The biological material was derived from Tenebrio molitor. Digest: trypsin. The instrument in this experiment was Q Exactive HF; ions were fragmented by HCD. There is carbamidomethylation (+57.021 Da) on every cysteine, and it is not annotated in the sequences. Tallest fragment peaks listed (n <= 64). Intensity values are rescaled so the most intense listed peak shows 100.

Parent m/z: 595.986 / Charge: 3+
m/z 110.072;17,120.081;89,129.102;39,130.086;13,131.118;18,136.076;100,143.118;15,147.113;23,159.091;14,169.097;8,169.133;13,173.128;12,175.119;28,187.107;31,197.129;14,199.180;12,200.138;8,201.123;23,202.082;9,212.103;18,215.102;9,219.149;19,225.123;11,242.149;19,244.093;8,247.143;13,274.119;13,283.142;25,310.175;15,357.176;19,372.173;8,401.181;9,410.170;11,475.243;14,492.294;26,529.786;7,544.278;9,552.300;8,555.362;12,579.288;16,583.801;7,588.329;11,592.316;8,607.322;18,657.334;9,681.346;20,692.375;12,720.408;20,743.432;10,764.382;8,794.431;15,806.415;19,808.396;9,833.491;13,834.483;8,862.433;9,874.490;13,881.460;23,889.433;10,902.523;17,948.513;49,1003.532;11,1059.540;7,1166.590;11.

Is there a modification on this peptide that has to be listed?
Negative.

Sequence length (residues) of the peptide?
It has 15 residues.

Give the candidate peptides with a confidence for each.
DVVHQLNVSLEELYK
Posterior probability: 99%

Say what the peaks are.
110.072 (immonium H) | 129.102 (y(1)-18) | 130.086 (y(1)-17) | 136.076 (immonium Y) | 147.113 (y(1)) | 187.107 (a(2)) | 215.102 (b(2)) | 310.175 (y(2)) | 372.173 (int. LEE) | 552.300 (y(4)) | 579.288 (b(5)) | 681.346 (y(5)) | 692.375 (b(6)) | 794.431 (y(6)) | 806.415 (b(7)) | 881.460 (y(7))

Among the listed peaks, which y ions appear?
y1, y2, y4, y5, y6 and y7.

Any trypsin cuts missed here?
No.

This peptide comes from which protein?
Uncharacterized protein (GEV33_008711, A0A8J6HG86), residues 111 to 125.

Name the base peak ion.
m/z 136.076 = immonium Y; the immonium ion of tyrosine.